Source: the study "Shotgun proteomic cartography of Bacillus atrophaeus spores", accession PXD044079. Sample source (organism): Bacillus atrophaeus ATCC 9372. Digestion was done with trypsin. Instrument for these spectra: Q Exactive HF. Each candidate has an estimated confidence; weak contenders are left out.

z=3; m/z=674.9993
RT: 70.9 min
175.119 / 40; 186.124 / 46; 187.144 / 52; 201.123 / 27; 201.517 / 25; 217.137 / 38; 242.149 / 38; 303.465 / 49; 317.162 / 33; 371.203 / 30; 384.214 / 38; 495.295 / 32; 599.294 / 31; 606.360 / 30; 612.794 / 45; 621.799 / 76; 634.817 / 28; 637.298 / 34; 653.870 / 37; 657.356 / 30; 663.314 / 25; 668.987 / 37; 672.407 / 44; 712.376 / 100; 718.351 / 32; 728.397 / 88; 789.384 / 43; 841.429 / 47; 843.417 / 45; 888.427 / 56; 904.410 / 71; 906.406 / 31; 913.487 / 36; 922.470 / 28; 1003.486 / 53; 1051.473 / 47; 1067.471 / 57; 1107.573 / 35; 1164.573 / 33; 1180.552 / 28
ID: MGKGPQIMLYDASM(ox)ISHK
Confidence in the match: confident
Modified residues: oxidation on M14 | Mass error: +1.2 ppm | Explained intensity: 30% | Bonds covered: 9 of 17 | Protein's organism: Bacillus atrophaeus | Residues the ladder does not order: M1-K3, G4-Q6, S13-I15, S16-K18
Peaks accounted for: {"371.203": "y3", "718.351": "y6", "789.384": "y7", "904.410": "y8", "1067.471": "y9", "1180.552": "y10", "317.162": "b3", "599.294": "b6", "712.376": "b7", "843.417": "b8", "668.987": "prec-H2O³⁺"}